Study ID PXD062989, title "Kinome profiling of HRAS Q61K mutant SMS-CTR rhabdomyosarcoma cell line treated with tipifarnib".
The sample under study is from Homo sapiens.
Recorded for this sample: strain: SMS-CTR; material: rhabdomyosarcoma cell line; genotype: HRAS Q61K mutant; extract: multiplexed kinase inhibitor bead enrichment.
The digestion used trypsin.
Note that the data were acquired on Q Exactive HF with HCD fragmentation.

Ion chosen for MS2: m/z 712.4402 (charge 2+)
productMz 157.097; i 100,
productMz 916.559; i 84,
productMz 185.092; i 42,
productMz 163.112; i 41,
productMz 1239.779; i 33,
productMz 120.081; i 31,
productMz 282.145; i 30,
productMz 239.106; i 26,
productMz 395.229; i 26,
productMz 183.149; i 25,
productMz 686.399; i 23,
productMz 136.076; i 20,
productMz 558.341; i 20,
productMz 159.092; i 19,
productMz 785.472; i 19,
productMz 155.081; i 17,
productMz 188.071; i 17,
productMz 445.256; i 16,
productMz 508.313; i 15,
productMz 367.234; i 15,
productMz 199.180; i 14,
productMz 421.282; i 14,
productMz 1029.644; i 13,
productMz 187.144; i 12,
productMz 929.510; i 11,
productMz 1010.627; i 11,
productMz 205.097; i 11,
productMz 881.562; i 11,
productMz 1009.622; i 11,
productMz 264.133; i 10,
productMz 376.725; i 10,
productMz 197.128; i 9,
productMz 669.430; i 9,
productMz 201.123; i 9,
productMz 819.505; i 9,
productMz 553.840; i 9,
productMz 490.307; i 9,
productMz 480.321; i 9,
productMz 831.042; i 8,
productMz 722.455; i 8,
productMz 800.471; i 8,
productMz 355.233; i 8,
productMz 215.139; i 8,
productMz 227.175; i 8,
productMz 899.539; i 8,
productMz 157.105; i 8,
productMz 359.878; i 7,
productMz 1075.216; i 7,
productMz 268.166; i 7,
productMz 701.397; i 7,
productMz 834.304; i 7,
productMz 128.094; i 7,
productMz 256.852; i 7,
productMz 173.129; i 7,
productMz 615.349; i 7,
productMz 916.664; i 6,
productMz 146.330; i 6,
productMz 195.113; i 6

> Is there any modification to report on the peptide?
No modification to report.

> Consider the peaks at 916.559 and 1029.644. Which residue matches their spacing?
The observed gap, 113.085, agrees with the residue mass of leucine or isoleucine (L/I), 113.084.

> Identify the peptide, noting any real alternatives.
SPPILPPHLLQVI, almost certain

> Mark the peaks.
157.097: a2
916.559: y8
185.092: b2
1239.779: y11
282.145: b3
395.229: b4
686.399: int. PPHLLQ
558.341: int. PPHLL
445.256: int. LPPH
508.313: b5
367.234: a4
199.180: int. IL-CO
421.282: int. PPIL
1029.644: y9
264.133: b3-H2O
819.505: y7
490.307: b5-H2O
480.321: a5
722.455: y6
355.233: int. LLQ
227.175: int. IL
899.539: y8-NH3
195.113: int. PP

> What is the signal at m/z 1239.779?
m/z 1239.779, ion y11, the last 11 residues (PILPPHLLQVI), charge 1+.

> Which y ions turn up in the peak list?
y6, y7, y8, y9 and y11.